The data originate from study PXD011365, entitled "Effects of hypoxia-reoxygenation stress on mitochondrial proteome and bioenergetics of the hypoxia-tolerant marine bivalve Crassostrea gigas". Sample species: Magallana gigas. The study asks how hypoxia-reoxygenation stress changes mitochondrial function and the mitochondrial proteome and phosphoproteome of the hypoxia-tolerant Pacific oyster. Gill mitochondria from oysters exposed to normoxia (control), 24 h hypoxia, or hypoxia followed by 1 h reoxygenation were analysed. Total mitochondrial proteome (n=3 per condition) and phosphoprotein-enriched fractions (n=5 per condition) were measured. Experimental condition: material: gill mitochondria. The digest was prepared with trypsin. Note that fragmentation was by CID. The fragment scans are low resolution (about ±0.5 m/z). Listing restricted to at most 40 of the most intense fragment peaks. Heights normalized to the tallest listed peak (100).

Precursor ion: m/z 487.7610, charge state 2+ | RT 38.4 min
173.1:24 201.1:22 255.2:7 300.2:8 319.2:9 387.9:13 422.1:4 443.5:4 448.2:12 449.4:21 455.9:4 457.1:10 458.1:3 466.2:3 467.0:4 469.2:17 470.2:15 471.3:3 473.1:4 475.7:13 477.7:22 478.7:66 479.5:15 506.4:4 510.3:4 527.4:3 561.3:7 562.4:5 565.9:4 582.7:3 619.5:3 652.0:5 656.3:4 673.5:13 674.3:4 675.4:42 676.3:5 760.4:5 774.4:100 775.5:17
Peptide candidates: {"SLVNLEGDK": 0.99}
PTMs: none | Monoisotopic mass: 973.5080 Da | Mass error: -0.6 ppm | Bond coverage: 5 of 8 | Observed mass: 973.507 Da
Fragment matches: 774.4 is y7, 478.7 is precursor-H2O++, 675.4 is y6, 173.1 is a2, 201.1 is b2, 775.5 is y7 iso1, 387.9 is y7++, 448.2 is y4, 319.2 is y3, 300.2 is b3, 561.3 is y5, 676.3 is y6 iso1, 656.3 is b6, 510.3 is b5-NH3, 527.4 is b5